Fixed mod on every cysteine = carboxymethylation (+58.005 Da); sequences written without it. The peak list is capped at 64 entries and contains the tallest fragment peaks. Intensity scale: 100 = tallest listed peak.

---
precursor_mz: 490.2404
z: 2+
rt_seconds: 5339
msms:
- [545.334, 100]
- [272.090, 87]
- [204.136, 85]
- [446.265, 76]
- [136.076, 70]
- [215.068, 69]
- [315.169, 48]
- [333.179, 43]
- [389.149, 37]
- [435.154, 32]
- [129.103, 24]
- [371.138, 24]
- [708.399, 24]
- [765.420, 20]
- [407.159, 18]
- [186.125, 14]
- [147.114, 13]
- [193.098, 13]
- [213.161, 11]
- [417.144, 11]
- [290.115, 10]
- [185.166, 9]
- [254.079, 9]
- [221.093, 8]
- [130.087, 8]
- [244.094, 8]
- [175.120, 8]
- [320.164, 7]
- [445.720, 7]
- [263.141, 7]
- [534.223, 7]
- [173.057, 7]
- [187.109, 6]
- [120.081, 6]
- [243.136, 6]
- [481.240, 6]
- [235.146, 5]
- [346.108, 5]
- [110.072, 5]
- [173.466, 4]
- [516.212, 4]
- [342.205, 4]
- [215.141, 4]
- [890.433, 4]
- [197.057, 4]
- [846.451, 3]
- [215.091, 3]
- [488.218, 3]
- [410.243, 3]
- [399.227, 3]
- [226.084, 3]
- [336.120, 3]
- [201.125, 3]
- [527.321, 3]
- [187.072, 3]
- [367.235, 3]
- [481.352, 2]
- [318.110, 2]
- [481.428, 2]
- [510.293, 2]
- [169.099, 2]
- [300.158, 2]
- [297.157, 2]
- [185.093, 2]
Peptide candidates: {"[Formyl]-ADGYVLEGK": "75%"}
Observed mass: 978.466 Da
Interpreted peaks: y1 (147.114) | y2 (204.136) | y3 (333.179) | y4 (446.265) | y5 (545.334) | y6 (708.399) | y7 (765.420) | b2 (215.068) | b3 (272.090) | b4 (435.154) | b5 (534.223) | y1-H2O (129.103) | y1-NH3 (130.087) | y2-H2O (186.125) | y2-NH3 (187.109) | y3-H2O (315.169) | y5-H2O (527.321) | b2-H2O (197.057) | b3-H2O (254.079) | b4-H2O (417.144) | b5-H2O (516.212) | a2 (187.072) | a3 (244.094) | a4 (407.159) | precursor-H2O++ (481.240) | DG internal (173.057) | VL-CO internal (185.166) | GY-CO internal (193.098) | VL internal (213.161) | LE-CO internal (215.141) | GY internal (221.093) | YV-CO internal (235.146) | LE internal (243.136) | YV internal (263.141) | LEG internal (300.158) | GYV internal (320.164) | DGY internal (336.120) | VLE internal (342.205) | VLEG internal (399.227) | imm. Y (136.076)

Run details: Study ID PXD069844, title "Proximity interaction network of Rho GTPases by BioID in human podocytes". The sample is from Homo sapiens. The sample: material: immortalized podocytes, streptavidin pulldown; treatment: BioID bait Cdc42; genotype: wild type. The enzyme used for digestion was trypsin. MS instrument: Orbitrap Fusion.